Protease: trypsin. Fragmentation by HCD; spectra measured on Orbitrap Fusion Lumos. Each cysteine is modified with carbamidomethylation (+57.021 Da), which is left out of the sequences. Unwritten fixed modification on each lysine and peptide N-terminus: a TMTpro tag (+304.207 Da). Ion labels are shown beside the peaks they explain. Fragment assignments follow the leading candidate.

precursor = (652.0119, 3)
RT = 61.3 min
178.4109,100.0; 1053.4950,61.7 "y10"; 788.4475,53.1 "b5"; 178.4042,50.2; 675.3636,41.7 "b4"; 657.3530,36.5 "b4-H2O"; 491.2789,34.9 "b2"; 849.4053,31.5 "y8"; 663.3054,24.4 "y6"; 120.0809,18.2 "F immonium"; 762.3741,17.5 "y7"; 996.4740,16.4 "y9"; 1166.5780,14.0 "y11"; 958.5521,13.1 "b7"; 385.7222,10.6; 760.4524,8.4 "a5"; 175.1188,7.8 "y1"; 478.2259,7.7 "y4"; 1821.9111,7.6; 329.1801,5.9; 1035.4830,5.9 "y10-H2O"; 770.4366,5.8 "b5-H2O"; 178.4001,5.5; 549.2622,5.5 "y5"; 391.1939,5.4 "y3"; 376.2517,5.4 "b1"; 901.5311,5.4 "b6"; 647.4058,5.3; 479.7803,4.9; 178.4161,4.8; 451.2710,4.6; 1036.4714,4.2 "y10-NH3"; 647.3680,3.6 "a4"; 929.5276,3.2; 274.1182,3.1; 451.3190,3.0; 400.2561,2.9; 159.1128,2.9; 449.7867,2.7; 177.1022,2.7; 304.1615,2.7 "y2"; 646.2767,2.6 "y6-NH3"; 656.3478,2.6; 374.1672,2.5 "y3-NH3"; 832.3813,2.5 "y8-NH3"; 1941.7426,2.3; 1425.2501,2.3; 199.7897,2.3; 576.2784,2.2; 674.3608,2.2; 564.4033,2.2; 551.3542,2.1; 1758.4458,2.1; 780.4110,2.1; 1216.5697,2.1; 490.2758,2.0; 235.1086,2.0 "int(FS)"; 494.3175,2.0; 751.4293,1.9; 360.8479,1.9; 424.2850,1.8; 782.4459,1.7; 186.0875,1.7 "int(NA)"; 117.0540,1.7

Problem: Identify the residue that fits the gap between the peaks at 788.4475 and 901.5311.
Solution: Delta = 113.0836; match: leucine or isoleucine (L/I) (residue mass 113.0841).

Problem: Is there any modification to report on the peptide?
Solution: No, there is none to report.

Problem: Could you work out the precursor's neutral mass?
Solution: 1953.014 Da, where the mass equals 3 times (m/z − 1.00728).

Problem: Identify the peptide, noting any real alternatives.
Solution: ADPSLLGFSVNASSER
Confidence: almost certain, 99%

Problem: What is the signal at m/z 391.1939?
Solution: At m/z 391.1939 the ion is y3, which denotes the last 3 residues (SER), charge 1+.

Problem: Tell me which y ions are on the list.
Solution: y1, y2, y3, y4, y5, y6, y7, y8, y9, y10 and y11.

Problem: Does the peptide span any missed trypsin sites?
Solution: Count: 0.